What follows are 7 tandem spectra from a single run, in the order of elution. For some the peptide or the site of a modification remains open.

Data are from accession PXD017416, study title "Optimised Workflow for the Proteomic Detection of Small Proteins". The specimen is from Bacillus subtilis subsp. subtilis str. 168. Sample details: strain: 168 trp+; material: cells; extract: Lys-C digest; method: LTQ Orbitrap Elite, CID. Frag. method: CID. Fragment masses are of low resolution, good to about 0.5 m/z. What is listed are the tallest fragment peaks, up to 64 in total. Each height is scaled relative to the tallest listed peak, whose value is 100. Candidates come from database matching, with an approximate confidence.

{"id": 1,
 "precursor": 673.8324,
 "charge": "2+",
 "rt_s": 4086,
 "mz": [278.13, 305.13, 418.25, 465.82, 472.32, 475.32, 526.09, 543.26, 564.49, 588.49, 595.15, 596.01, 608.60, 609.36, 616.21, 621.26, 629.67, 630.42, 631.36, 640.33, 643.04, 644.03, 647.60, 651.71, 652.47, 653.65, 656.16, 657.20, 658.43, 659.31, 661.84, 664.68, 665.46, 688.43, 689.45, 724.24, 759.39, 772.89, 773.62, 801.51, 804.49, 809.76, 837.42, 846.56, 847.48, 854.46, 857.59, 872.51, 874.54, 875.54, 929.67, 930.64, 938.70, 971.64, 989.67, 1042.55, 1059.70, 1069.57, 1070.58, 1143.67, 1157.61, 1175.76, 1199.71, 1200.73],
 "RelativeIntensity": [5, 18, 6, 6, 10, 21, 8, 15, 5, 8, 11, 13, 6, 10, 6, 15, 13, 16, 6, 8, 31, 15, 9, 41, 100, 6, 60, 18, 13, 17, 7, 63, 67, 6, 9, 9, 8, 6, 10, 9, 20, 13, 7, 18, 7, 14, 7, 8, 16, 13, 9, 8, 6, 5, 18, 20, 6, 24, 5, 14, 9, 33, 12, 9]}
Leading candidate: [Carbamyl]-QGENADTLGLTGK (90%)
PTMs: carbamylation on the N-terminus | Error: +2.1 ppm | Intensity explained: 31%
Annotation: y3 (305.13), y4 (418.25), b4 (472.32), y5 (475.32), b5-NH3 (526.09), b5 (543.26), b6-H2O (640.33), prec-H2O++ (664.68), y7 (689.45), b7 (759.39), y8 (804.49), b8-H2O (854.46), y9-H2O (857.59), b8 (872.51), y10-H2O (971.64), y10 (989.67), b10 (1042.55), b11 (1143.67), y12-H2O (1157.61), y12 (1175.76)

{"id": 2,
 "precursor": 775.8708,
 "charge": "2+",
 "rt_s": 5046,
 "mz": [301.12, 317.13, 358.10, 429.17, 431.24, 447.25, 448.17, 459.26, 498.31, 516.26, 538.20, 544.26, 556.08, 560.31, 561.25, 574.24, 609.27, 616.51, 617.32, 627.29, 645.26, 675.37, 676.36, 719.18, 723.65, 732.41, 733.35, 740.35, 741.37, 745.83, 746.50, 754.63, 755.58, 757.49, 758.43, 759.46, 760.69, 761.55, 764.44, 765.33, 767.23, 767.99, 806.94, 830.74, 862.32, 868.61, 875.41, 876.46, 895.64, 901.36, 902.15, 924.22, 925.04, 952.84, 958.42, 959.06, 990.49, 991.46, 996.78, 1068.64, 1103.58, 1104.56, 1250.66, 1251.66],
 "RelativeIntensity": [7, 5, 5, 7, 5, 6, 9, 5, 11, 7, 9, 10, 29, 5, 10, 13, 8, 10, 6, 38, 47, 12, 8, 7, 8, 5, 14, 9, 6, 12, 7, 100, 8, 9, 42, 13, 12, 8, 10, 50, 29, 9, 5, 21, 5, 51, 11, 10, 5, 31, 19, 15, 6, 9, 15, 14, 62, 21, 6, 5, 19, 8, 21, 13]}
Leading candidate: NGEFIDVTNED[Carbamidomethyl]LK (30%) or NGEFIDVTNE[Carbamidomethyl]DLK (25%) or NGEFIDVTNEDLK[Carbamidomethyl] (10%) or something else (35%)
Annotation, taking the likeliest candidate: b3 (301.12), b4-NH3 (431.24), b4 (448.17), b5-NH3 or y4-NH3 (544.26), b5 or y4 (561.25), y5 (675.37), b6 (676.36), b7-NH3 or y6-H2O (758.43), prec-H2O++ (767.23), y7 (875.41), b8 (876.46), y8 (990.49), y8 13C (991.46), y9 (1103.58), y9 13C (1104.56), y10 (1250.66), y10 13C (1251.66)

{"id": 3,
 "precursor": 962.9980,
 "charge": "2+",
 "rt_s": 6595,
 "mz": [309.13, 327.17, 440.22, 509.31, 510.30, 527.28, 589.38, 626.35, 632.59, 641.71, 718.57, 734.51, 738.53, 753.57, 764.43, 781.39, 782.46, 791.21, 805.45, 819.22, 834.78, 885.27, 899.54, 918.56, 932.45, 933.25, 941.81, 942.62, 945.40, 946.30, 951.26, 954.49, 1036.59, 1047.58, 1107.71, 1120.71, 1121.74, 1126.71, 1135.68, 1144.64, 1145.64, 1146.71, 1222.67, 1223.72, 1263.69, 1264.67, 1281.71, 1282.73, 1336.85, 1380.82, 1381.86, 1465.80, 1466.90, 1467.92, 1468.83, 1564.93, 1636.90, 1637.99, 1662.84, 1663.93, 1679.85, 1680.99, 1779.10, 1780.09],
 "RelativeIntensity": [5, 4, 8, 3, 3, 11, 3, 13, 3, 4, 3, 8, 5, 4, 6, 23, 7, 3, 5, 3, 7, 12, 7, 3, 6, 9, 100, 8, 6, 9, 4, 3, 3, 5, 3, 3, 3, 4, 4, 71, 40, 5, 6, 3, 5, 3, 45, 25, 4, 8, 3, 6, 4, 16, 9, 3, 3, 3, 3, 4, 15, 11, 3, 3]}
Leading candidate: [Carbamyl]-LTSISVHPELSEEVDVK (85%) or something else (15%)
PTMs: carbamylation on the N-terminus | Error: +1.3 ppm | Intensity explained: 63%
Annotation: b3-H2O (327.17), b5-H2O (527.28), y5 (589.38), b6-H2O (626.35), y6 (718.57), y13++ (734.51), a7 (753.57), b7-NH3 (764.43), b7 (781.39), b7 13C (782.46), y14++ (791.21), y7 (805.45), y16++ (885.27), y8 (918.56), y9 (1047.58), b10 (1120.71), y10-H2O (1126.71), y10 (1144.64), y10 13C (1145.64), y11-H2O (1263.69), y11 (1281.71), y11 13C (1282.73), b12 (1336.85), y12 (1380.82), y12 13C (1381.86), b13 (1465.80), b13 13C (1466.90), y13 (1467.92), y13 13C (1468.83), b14 (1564.93), b15-NH3 (1662.84), b15 (1679.85), b15 13C (1680.99), b16 (1779.10), b16 13C (1780.09)

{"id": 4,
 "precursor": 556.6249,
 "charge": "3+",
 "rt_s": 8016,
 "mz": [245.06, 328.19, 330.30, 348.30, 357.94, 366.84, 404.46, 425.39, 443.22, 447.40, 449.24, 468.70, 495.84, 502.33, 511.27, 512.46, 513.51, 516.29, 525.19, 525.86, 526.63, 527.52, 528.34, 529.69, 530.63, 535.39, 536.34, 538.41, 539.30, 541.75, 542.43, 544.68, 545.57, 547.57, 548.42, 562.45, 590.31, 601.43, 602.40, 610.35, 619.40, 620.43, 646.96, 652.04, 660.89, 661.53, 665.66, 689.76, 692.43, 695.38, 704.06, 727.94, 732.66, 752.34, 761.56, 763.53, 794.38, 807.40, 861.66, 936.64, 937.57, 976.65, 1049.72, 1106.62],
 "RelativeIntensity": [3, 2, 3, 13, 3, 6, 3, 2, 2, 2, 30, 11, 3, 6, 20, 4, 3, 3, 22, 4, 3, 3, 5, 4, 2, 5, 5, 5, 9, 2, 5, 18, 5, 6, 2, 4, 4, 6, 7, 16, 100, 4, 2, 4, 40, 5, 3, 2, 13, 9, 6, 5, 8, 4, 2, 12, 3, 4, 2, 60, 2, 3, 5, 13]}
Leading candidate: [Carbamyl]-VAEHVLDEIGITSNK (85%) or something else (15%)
PTMs: carbamylation on the N-terminus | Error: +0.2 ppm | Intensity explained: 68%
Annotation: y3-H2O (330.30), y3 (348.30), y7++ (366.84), b7++ (404.46), y4 (449.24), b8++ (468.70), b9++ (525.19), y5 (562.45), y6-NH3 (602.40), b11++ (610.35), y6 (619.40), y6 13C (620.43), b12++ (660.89), b6 (692.43), b13-H2O++ (695.38), y13++ (727.94), b14++ (761.56), y14++ (763.53), b7 (807.40), y8 (861.66), b8 (936.64), b8 13C (937.57), y9 (976.65), b9 (1049.72), b10 (1106.62)

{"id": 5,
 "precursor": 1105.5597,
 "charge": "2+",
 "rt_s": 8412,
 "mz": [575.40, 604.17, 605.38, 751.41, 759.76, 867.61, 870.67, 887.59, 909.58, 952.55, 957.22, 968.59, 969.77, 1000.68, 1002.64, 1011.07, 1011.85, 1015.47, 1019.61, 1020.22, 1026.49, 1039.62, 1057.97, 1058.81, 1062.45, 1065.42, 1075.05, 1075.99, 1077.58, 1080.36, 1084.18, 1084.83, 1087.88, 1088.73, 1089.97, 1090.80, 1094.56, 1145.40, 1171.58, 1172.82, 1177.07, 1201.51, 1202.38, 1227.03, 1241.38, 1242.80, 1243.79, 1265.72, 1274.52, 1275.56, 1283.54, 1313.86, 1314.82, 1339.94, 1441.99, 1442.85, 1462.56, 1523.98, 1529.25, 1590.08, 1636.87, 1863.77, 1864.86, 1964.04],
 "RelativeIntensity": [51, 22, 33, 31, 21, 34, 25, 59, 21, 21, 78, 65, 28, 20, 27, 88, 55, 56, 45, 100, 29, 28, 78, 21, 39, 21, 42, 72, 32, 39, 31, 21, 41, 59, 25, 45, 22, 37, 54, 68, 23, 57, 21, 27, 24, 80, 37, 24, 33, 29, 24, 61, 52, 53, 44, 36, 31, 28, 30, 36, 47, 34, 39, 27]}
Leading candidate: [Carbamyl]-EGYQTFQAANGLQALDIVTK (85%) or something else (15%)
PTMs: carbamylation on the N-terminus | Error: +1.5 ppm | Intensity explained: 36%
Annotation: y5 (575.40), b5-H2O (604.17), b5-NH3 (605.38), b6-H2O (751.41), y7 (759.76), y8-NH3 (870.67), y8 (887.59), y17++ (909.58), b8 (968.59), b8 13C (969.77), y9 (1000.68), y19++ (1019.61), b9 (1039.62), y10 (1057.97), y10 13C (1058.81), y11 (1171.58), y12 (1242.80), y12 13C (1243.79), y13 (1313.86), y13 13C (1314.82), y14 (1441.99), y14 13C (1442.85), y18-NH3 (1964.04)

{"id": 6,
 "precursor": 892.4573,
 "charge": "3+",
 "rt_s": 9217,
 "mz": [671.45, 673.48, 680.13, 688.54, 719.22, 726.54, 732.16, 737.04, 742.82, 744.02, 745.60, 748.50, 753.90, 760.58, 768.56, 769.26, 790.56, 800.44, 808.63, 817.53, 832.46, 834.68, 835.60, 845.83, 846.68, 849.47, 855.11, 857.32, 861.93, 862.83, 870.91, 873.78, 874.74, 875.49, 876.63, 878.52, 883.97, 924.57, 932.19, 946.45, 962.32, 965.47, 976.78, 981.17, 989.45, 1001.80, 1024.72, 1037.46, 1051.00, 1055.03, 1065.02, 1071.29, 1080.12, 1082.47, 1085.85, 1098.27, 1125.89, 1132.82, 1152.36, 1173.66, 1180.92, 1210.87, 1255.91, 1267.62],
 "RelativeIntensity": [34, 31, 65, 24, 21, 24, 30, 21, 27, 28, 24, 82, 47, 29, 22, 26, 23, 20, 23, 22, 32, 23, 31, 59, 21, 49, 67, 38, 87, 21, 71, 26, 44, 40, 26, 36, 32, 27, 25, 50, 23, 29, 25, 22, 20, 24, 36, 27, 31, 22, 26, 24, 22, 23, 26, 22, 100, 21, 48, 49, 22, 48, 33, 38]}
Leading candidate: [Carbamyl]-VIGISDANGGLYNPDGLDIPYLLDK (45%) or [Carbamyl]-VIGISDANGGLYNPDGIDIPYLLDK (40%) or something else (15%)
Annotation, taking the likeliest candidate: y12++ (680.13), y6 (748.50), y7 (861.93), y7 13C (862.83), b9 (870.91), y17++ (932.19), y8 (976.78), y18++ (989.45), y19++ (1024.72), y20++ (1082.47), y21++ (1125.89), y23++ (1210.87), y24++ (1267.62)

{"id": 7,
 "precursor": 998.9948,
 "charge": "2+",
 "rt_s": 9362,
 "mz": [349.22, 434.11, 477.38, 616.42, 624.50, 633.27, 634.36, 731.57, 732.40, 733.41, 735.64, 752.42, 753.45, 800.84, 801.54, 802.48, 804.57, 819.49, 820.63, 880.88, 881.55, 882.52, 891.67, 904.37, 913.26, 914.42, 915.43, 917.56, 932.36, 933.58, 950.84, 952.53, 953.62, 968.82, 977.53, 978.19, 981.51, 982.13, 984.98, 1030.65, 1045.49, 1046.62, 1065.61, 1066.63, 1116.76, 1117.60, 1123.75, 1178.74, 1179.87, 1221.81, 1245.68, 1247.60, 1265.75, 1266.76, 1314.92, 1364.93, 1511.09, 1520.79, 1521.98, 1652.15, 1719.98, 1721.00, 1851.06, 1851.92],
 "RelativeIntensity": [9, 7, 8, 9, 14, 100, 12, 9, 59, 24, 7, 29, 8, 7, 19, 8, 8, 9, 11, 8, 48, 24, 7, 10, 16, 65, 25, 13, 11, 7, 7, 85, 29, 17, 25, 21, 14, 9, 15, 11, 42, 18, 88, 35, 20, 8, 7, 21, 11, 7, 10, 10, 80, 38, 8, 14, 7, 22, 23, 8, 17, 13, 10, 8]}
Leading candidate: [Carbamyl]-NFEQAVSIIAEQFQAMK (85%) or something else (15%)
PTMs: carbamylation on the N-terminus | Error: +1.3 ppm | Intensity explained: 79%
Annotation: y3 (349.22), b3 (434.11), y4 (477.38), b5-NH3 (616.42), y5 or y11-H2O++ (624.50), b5 (633.27), b5 13C (634.36), b6 (732.40), b6 13C (733.41), y6 (752.42), y6 13C (753.45), b7-H2O (801.54), b7 (819.49), y7 (881.55), y7 13C (882.52), b8-H2O (914.42), b8-H2O 13C (915.43), y8 (952.53), y8 13C (953.62), b9 (1045.49), b9 13C (1046.62), y9 (1065.61), y9 13C (1066.63), b10 (1116.76), b10 13C (1117.60), y10 (1178.74), y10 13C (1179.87), b11 (1245.68), y11 (1265.75), y11 13C (1266.76), y12 (1364.93), b13 (1520.79), b13 13C (1521.98), b15 (1719.98), b15 13C (1721.00), b16 (1851.06), b16 13C (1851.92)